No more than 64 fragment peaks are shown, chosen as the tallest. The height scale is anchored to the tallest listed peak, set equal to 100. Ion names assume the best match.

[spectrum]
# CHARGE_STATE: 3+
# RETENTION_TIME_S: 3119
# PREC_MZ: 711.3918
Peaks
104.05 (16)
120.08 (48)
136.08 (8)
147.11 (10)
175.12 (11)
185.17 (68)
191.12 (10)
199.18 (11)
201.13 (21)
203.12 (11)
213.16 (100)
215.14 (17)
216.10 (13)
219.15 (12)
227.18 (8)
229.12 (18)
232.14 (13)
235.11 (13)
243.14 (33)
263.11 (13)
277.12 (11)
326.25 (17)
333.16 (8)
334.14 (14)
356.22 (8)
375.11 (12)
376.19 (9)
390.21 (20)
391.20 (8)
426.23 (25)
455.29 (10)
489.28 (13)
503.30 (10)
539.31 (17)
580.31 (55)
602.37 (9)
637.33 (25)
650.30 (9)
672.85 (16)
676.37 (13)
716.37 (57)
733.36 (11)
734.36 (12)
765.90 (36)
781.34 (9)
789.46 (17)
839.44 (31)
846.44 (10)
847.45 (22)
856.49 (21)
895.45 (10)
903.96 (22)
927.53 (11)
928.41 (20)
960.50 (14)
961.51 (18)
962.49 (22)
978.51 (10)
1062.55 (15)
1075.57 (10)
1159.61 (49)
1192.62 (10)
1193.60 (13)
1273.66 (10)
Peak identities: 175.12 [y1] | 232.14 [y2] | 426.23 [y4] | 539.31 [y5] | 676.37 [y6] | 789.46 [y7] | 961.51 [y9] | 1062.55 [y10] | 1159.61 [y11] | 580.31 [y11^2] | 1273.66 [y12] | 637.33 [y12^2] | 672.85 [y13^2] | 716.37 [y14^2] | 765.90 [y15^2] | 839.44 [y16^2] | 903.96 [y17^2] | 960.50 [y18^2] | 213.16 [b2] | 326.25 [b3] | 455.29 [b4] | 602.37 [b5] | 895.45 [y17-NH3^2] | 185.17 [a2] | 199.18 [internal LI-CO] | 201.13 [internal DL-CO] | 215.14 [internal IE-CO] | 227.18 [internal LI] | 229.12 [internal DL] | 243.14 [internal IE] | 277.12 [internal EF] | 356.22 [internal LIE] | 390.21 [internal IEF] | 489.28 [internal IEFV] | 120.08 [imm. F]
Best hit: VLIEFVSANPTGDLHLGHGR - confident
Calculated monoisotopic mass: 2131.1174 Da
Explained intensity: 71%
Cleavages seen: 16 of 19
From protein: Arginine--tRNA ligase (argS, A0A2X0RJB0)
Taxon: Brochothrix thermosphacta
Observed mass: 2131.154 Da
Order not shown by the fragments: V1-L2, G12-D13, G17-H18

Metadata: Protein cleavage by trypsin. Fragment spectra were generated by HCD and measured on Q Exactive HF-X.